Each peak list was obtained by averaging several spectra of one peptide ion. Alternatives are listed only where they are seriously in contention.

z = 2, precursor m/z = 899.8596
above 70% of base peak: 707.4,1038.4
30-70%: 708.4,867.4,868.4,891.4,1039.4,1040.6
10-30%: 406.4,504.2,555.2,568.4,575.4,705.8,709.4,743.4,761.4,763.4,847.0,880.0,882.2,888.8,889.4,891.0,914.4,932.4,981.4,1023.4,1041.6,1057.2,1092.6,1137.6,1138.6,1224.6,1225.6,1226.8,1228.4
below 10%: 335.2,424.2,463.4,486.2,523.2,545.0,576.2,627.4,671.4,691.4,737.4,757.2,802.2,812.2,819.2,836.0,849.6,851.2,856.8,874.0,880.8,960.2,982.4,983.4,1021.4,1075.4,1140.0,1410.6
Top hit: ASDDGESVGNC[Carbamidomethyl]PFC[Carbamidomethyl]QR, probability 99%
Mods: carbamidomethylation on C11 and carbamidomethylation on C14 | Formula: C70H107N23O29S2 | Theoretical neutral mass: 1797.7046 Da | Intensity explained: 55% | Backbone bonds with an ion: 9 of 15 | Stretches of unproven order: A1-D3, G5-E6, P12-F13, C14-R16
Marked peaks:
m/z 463.4: y3
m/z 707.4: y5
m/z 867.4: y6
m/z 981.4: y7
m/z 1038.4: y8
m/z 1137.6: y9
m/z 1224.6: y10
m/z 1410.6: y12
m/z 705.8: y12²⁺
m/z 763.4: y13²⁺
m/z 575.4: b6
m/z 761.4: b8
m/z 932.4: b10
m/z 1092.6: b11
m/z 1021.4: y8-NH3
m/z 743.4: b8-H2O
m/z 914.4: b10-H2O
m/z 1075.4: b11-NH3
m/z 891.0: precursor-H2O²⁺
m/z 708.4: y5 13C
m/z 982.4: y7 13C
m/z 1039.4: y8 13C
m/z 1225.6: y10 13C

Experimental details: This sample is of Danio rerio origin. The fragments were produced by CID. Fragment masses are of low resolution, good to about 0.5 m/z.